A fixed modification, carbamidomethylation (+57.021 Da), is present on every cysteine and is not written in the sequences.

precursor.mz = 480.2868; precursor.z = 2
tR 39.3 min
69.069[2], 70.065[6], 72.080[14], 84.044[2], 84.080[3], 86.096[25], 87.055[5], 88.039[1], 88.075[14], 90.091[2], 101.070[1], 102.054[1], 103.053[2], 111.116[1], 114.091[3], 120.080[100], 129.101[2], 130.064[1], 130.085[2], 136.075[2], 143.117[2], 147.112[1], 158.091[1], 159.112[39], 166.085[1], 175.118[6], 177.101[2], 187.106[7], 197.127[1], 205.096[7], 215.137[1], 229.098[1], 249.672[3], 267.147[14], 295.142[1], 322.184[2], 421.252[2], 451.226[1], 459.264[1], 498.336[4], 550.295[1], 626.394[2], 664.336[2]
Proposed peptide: unknown
Observed mass: 958.559 Da

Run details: Conditions of this sample: genotype: wild type. Enzyme: trypsin. Tandem mass spectra were obtained by HCD.